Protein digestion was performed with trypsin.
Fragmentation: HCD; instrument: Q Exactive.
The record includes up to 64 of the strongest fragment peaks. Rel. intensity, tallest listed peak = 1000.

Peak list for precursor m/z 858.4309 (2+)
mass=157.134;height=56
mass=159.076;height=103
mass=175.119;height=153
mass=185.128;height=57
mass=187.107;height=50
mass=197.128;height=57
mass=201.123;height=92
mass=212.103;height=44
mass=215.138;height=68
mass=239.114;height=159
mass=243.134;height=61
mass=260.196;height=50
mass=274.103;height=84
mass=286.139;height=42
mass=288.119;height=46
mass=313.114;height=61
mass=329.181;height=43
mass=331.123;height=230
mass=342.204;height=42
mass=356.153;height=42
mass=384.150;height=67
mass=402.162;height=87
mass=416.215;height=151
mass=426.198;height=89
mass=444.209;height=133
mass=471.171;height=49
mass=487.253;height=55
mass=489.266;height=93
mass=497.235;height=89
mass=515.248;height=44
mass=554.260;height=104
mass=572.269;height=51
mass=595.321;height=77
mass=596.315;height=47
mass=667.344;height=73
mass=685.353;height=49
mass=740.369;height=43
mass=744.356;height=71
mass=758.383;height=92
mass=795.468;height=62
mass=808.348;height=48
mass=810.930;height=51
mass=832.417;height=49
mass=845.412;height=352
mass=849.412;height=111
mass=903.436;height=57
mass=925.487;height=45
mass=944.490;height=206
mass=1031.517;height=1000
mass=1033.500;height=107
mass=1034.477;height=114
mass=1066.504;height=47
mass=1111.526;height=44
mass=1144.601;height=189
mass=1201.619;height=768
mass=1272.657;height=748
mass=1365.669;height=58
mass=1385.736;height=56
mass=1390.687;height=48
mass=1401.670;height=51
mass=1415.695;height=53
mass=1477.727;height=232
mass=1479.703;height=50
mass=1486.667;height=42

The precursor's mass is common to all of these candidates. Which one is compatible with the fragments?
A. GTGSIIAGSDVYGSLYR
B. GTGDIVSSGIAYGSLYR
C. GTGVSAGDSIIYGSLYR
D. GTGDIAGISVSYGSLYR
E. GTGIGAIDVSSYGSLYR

GTGDIAGISVSYGSLYR, labeled D. Looking at matched b and y ions, we get 5 for A, 8 for B, 5 for C, 16 for D and 8 for E.

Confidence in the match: 99%
Assignments: 157.134: int(IA-CO), 159.076: b2, 175.119: y1, 185.128: int(IA), 187.107: int(SV), 201.123: int(IS), 274.103: int(TGD), 286.139: int(GDI), 313.114: b4-H2O, 329.181: int(AGIS), 331.123: b4, 416.215: a5, 426.198: b5-H2O, 444.209: b5, 487.253: a6, 497.235: b6-H2O, 515.248: b6, 554.260: b7-H2O, 572.269: b7, 595.321: y5, 667.344: b8-H2O, 685.353: b8, 740.369: y6-H2O, 758.383: y6, 845.412: y7, 944.490: y8, 1031.517: y9, 1144.601: y10, 1201.619: y11, 1272.657: y12, 1385.736: y13